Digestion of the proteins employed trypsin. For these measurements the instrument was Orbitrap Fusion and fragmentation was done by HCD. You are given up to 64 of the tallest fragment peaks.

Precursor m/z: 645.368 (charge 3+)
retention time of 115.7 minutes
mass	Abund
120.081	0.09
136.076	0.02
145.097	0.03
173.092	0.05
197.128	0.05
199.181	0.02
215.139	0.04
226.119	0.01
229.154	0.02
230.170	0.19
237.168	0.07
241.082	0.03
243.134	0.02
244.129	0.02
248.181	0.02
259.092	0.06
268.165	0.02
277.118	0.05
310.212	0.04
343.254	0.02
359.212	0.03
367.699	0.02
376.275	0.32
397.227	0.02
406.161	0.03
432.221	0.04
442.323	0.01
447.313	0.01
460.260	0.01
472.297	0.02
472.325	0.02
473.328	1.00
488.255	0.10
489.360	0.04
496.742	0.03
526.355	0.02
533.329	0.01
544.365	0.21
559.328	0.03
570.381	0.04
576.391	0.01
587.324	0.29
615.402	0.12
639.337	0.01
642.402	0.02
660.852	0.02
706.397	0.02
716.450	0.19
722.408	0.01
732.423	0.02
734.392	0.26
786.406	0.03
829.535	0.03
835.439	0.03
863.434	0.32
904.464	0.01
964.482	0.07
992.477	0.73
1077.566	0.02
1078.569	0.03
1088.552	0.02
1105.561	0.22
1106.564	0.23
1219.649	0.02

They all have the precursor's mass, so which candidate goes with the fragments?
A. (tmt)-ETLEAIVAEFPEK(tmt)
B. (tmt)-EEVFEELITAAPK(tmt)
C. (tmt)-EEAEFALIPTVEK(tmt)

Option B. How many b and y ions match? 3 for A, 14 for B and 3 for C.

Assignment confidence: almost certain
Interpreted peaks:
immonium F 120.081
int(TA-CO) 145.097
int(TA) 173.092
int(IT-H2O) 197.128
int(IT) 215.139
int(TAA-H2O) 226.119
cleaved tag 230.170
y2++ 237.168
int(EE-H2O) 241.082
int(EL) 243.134
int(TAA) 244.129
int(EE) 259.092
int(FE) 277.118
b1+ 359.212
y1+ 376.275
int(FEE) 406.161
a2+ 460.260
y2+ 473.328
b2+ 488.255
y3-H2O+ 526.355
y3+ 544.365
a3+ 559.328
b3+ 587.324
y4+ 615.402
a4+ 706.397
y5+ 716.450
b4+ 734.392
y6+ 829.535
a5+ 835.439
b5+ 863.434
a6+ 964.482
b6+ 992.477
a7+ 1077.566
a7+ iso1 1078.569
b7+ 1105.561
b7+ iso1 1106.564